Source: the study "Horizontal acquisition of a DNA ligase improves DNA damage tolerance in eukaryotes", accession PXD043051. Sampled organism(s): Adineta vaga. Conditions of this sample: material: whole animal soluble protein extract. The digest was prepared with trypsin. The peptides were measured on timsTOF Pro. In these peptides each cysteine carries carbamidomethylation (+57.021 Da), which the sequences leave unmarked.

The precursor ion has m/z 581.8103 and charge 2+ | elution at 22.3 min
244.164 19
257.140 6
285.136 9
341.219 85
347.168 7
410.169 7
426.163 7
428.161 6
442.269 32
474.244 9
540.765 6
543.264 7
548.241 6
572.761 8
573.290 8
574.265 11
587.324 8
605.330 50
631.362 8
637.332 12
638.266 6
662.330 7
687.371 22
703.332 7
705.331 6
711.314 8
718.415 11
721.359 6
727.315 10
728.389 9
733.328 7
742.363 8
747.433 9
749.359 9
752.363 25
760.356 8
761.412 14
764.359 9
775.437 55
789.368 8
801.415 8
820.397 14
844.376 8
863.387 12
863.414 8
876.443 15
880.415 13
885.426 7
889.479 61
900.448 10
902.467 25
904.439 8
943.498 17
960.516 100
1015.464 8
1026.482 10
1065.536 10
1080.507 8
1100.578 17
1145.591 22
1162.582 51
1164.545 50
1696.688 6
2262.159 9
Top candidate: TTANGIYTPPK
Probability: 99%
Could also be: none close
Chemical formula: C52H83N13O17
Calculated monoisotopic mass: 1161.6030 Da
Explained intensity: 42%
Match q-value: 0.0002
Measured neutral mass: 1161.606 Da
Ion assignments: [(244.164, "y2+"), (341.219, "y3+"), (442.269, "y4+"), (587.324, "y5-H2O+"), (605.330, "y5+"), (718.415, "y6+"), (721.359, "b7+"), (775.437, "y7+"), (889.479, "y8+"), (943.498, "y9-NH3+"), (960.516, "y9+")]